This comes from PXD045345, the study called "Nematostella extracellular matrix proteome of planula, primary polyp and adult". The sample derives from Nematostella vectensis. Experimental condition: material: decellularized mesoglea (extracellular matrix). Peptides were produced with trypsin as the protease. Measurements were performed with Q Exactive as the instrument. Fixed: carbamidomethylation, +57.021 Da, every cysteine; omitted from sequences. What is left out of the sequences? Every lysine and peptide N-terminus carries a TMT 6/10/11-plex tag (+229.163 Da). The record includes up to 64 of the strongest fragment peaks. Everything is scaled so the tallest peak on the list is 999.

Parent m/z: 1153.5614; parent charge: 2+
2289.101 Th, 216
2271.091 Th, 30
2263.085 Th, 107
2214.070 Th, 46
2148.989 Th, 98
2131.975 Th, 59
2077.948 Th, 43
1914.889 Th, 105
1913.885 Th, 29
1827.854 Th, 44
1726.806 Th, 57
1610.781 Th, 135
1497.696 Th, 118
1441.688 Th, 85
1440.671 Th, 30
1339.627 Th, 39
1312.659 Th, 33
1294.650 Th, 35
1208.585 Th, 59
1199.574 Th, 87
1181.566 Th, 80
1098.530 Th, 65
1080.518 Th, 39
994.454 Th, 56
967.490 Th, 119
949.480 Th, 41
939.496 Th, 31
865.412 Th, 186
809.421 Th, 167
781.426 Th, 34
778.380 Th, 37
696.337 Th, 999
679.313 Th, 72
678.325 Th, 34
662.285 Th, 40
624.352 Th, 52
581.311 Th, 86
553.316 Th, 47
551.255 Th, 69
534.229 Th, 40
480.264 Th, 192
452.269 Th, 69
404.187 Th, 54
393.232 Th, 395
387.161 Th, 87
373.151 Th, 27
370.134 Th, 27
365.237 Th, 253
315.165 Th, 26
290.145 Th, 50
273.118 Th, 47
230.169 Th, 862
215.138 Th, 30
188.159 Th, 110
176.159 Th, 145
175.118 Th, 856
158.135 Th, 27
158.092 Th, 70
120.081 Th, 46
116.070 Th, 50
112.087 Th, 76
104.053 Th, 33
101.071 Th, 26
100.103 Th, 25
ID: YSTDIGTMTLESVQFNDR (very strong)
Modified residues: only the fixed ones | Mass error: -0.7 ppm | Matched intensity: 82% | Bonds covered: 17 of 17 | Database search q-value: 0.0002 | Protein match: Ig-like domain-containing protein (NEMVEDRAFT_v1g2183, A7T5G7) | Protein positions: 41-58 | Measured neutral mass: 2305.108 Da
Labelled peaks:
y1 +R: 175.118
y2 +D: 290.145
y3 +N: 404.187
y4 +F: 551.255
y5 +Q: 679.313
y6 +V: 778.380
y7 +S: 865.412
y8 +E: 994.454
y10 +TL: 1208.585
y11 +M: 1339.627
y12 +T: 1440.671
y13 +G: 1497.696
y14 +I: 1610.781
y17 +STD: 1913.885
b1 +Y: 393.232
b2 +S: 480.264
b3 +T: 581.311
b4 +D: 696.337
b5 +I: 809.421
b7 +GT: 967.490
b8 +M: 1098.530
b9 +T: 1199.574
b10 +L: 1312.659
y1-NH3: 158.092
y2-NH3: 273.118
y3-NH3: 387.161
y4-NH3: 534.229
y5-NH3: 662.285
b4-H2O: 678.325
b7-H2O: 949.480
b8-H2O: 1080.518
b9-H2O: 1181.566
b10-H2O: 1294.650
a1: 365.237
a2: 452.269
a3: 553.316
a5: 781.426
a7: 939.496
int TL: 215.138
int SVQ: 315.165
Q immonium: 101.071
M immonium: 104.053
R-NH3 immonium: 112.087
F immonium: 120.081
cleaved tag: 230.169